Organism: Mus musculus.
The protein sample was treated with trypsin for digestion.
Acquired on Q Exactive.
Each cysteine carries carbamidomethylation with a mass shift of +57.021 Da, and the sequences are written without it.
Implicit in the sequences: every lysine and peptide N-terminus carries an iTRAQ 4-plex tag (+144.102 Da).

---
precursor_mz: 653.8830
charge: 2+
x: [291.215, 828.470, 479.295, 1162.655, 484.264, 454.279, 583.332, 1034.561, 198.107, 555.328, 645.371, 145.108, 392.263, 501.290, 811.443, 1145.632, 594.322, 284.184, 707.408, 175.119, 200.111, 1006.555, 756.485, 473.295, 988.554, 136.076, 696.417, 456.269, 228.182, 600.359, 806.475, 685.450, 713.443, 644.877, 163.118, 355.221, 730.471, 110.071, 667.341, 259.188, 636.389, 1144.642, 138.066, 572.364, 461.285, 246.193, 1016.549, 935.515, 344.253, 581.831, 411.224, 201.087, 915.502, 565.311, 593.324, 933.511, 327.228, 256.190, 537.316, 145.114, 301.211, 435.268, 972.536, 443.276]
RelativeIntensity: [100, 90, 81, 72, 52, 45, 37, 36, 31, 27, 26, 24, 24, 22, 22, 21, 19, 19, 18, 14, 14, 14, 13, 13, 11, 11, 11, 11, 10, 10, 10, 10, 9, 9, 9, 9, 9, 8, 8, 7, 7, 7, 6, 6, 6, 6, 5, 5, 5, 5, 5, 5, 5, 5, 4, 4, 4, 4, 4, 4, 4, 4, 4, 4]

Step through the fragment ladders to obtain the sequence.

Precursor m/z = 653.8830, charge = 2+, neutral mass = 1305.751 Da.

With water plus a proton (19.018) as the starting point, the y ladder from the C-terminus reads:
y1 291.215: +272.197 = K(+144.10)
y2 392.263: +101.048 = T
y3 479.295: +87.032 = S
y4 594.322: +115.027 = D
y5 707.408: +113.086 = L/I
y6 806.475: +99.067 = V
y7 935.515: +129.040 = E
y8 1006.555: +71.040 = A
Whole peptide (MH+) minus the last y ion: 300.20 = R with the terminal +144.10

Start at 1.007 (a proton) and follow the b series from the N-terminus:
b1 301.211: +300.204 = R with the terminal +144.10
b3 501.290: +200.079 = a mass that would fit A + E
b4 600.359: +99.069 = V
b5 713.443: +113.084 = L/I
b6 828.470: +115.027 = D
b7 915.502: +87.032 = S
b8 1016.549: +101.047 = T
From the last b ion to the whole peptide (MH+, less water): 272.20 = K(+144.10)

The matched peptide reads RAEVLDSTK and has a calculated mass of 1305.750 Da. The steps do not tell L from I, so the letters chosen there are not shown by the ladders.

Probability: 0.99
Annotation: 291.215 -> y1, 392.263 -> y2, 479.295 -> y3, 594.322 -> y4, 707.408 -> y5, 806.475 -> y6, 935.515 -> y7, 1006.555 -> y8, 301.211 -> b1, 501.290 -> b3, 600.359 -> b4, 713.443 -> b5, 828.470 -> b6, 915.502 -> b7, 1016.549 -> b8, 461.285 -> y3-H2O, 355.221 -> b2-NH3, 484.264 -> b3-NH3, 583.332 -> b4-NH3, 696.417 -> b5-NH3, 811.443 -> b6-NH3, 344.253 -> a2, 473.295 -> a3, 572.364 -> a4, 685.450 -> a5, 988.554 -> a8, 644.877 -> prec-H2O²⁺, 645.371 -> prec-NH3²⁺, 201.087 -> internal AE, 145.108 -> intact tag